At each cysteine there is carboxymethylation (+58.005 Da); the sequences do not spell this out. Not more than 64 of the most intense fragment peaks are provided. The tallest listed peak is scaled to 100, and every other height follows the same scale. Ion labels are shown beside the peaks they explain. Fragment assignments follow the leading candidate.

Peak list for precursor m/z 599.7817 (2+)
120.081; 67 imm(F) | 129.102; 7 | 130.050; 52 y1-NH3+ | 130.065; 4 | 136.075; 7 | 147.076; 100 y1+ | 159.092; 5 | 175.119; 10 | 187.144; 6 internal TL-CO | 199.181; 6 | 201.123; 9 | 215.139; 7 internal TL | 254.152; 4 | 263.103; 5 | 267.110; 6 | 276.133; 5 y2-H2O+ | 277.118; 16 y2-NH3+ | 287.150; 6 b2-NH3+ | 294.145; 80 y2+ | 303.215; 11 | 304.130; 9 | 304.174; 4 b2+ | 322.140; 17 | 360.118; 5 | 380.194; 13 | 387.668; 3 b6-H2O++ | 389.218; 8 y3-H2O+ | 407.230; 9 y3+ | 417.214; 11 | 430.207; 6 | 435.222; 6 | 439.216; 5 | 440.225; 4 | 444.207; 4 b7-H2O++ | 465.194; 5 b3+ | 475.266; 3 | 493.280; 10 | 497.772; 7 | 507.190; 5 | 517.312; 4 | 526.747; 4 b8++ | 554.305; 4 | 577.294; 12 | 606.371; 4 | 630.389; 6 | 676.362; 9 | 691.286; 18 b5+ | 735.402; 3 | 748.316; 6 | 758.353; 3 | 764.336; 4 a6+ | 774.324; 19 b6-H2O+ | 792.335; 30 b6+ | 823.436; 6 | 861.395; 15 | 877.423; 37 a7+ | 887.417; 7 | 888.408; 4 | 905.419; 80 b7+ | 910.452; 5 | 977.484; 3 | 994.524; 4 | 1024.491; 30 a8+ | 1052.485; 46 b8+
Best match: FRCPETLFQ
Confidence: 0.99
Modified residues: only the fixed ones; Formula: C54H79N13O16S; Precursor error: +0.0 ppm; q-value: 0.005; Observed mass: 1197.549 Da; Residues the ladder does not order: F1-R2, P4-E5

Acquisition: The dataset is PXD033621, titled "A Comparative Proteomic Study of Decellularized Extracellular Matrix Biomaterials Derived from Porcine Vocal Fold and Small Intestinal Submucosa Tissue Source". Sample from Sus scrofa. Sample conditions: material: vocal fold; treatment: decellularized. Cleavage enzyme: trypsin. What were the spectra measured on? Orbitrap Fusion.